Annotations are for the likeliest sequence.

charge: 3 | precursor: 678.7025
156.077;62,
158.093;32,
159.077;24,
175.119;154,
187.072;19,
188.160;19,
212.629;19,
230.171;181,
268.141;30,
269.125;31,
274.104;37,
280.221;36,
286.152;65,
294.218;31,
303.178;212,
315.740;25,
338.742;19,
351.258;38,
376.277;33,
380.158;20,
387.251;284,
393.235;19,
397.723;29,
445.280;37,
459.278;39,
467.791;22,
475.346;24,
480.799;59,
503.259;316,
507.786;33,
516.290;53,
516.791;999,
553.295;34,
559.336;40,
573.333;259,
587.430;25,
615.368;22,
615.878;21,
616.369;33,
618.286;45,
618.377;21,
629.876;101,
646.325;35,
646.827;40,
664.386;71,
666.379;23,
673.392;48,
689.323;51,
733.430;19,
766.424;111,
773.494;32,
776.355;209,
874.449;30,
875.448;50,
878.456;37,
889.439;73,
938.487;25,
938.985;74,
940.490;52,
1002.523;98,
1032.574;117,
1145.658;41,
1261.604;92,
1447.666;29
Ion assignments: 175.119 y1 +R; 303.178 y2 +Q; 503.259 y4 +AE; 618.286 y5 +D; 689.323 y6 +A; 776.355 y7 +S; 889.439 y8 +I; 1002.523 y9 +L; 1261.604 y12 +GSD; 1447.666 y14 +AD; 587.430 b1 +[TMT6plex]-K[TMT6plex]; 294.218 b1++; 773.494 b3 +AD; 387.251 b3++; 459.278 b5++ +GS; 1032.574 b6 +D; 516.791 b6++; 1145.658 b7 +L; 573.333 b7++; 629.876 b8++ +I; 673.392 b9++ +S; 766.424 b11++ +AD; 158.093 y1-NH3; 286.152 y2-NH3; 507.786 b6-H2O++; 664.386 b9-H2O++; 159.077 internal SA; 187.072 internal AD; 274.104 internal SAD; 230.171 tag ion
Proposed sequence: [TMT6plex]-K[TMT6plex]ADGSDLISADAEQR
Estimated probability: 99%
Formula: C79[13C]8H146N22[15N]2O31; Backbone bonds with an ion: 11 of 14; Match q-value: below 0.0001; Species: Mus musculus; Order not fixed by the main ion series: A2-D3, G4-S5, A12-E13

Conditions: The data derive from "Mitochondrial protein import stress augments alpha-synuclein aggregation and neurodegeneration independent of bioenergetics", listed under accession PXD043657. The material is from Mus musculus. Sample conditions: material: spinal cord, Triton X-100 insoluble fraction; extract: 0.5% Triton X-100 insoluble fraction. Protease: trypsin. Measured on Orbitrap Fusion Lumos.